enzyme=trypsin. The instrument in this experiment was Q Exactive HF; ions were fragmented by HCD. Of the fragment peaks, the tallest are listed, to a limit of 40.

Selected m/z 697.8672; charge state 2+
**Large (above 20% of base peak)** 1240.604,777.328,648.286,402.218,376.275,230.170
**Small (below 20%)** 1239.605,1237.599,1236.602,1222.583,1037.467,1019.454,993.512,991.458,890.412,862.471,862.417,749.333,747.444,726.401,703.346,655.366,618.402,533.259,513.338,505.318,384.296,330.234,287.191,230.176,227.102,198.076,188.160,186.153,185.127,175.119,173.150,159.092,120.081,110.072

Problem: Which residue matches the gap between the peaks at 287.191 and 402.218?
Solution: Observed 115.027, residue mass 115.027, matched to aspartate (D).

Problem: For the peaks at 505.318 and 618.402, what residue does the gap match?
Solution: Difference 113.084, in line with leucine or isoleucine (L/I) (residue mass 113.084).

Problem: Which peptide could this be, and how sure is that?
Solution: (+229.16)-GDMDELEK(+229.16) - near certain

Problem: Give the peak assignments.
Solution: 376.275 y1; 505.318 y2; 618.402 y3; 747.444 y4; 862.471 y5; 993.512 y6; 287.191 b1; 402.218 b2; 533.259 b3; 648.286 b4; 777.328 b5; 890.412 b6; 1019.454 b7; 749.333 a5; 862.417 a6; 991.458 a7; 230.170 tag ion

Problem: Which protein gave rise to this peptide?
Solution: Structural maintenance of chromosomes protein 1A (SMC1A, Q14683), residues 331 to 338.